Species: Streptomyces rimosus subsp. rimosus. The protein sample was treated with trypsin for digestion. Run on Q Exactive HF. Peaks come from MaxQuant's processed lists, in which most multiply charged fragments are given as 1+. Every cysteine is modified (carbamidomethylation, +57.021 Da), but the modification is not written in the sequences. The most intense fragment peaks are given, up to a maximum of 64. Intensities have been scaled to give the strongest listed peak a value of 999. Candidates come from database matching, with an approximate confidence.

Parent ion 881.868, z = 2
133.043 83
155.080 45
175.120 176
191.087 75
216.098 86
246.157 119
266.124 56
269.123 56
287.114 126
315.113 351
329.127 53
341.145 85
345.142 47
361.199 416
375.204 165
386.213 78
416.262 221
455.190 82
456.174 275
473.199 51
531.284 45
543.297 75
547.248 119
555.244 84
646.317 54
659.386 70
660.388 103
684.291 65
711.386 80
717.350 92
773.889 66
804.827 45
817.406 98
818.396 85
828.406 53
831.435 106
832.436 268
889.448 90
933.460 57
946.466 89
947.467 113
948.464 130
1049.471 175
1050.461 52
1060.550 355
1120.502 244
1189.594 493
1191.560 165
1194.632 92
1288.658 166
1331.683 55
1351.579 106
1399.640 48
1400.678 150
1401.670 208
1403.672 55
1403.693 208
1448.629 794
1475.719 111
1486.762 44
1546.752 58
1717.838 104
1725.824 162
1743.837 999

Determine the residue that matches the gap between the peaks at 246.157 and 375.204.
The interval measures 129.047 and matches glutamate (E), residue mass 129.043.

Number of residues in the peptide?
It contains 17 residues.

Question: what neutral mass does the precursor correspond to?
1761.721 Da, found by subtracting 1.00728 from the m/z and multiplying the difference by 2.

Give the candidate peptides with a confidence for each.
PGCPCAACATAVGDEAR (confidence 99%)

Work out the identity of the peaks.
175.120 is y1, 246.157 is y2, 375.204 is y3, 547.248 is y5, 646.317 is y6, 717.350 is y7, 818.396 is y8, 889.448 is y9, 1049.471 is y10, 1120.502 is y11, 1191.560 is y12, 1351.579 is y13, 1448.629 is y14, 804.827 is y15 2+, 155.080 is b2, 315.113 is b3, 473.199 is y4-NH3, 287.114 is a3, 329.127 is int PCA, 133.043 is Imm-C(cam)

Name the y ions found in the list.
y1, y2, y3, y5, y6, y7, y8, y9, y10, y11, y12, y13, y14 and y15.

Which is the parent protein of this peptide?
Adenosylcobinamide kinase (cobU2, A0ABY3Z803), residues 17 to 33.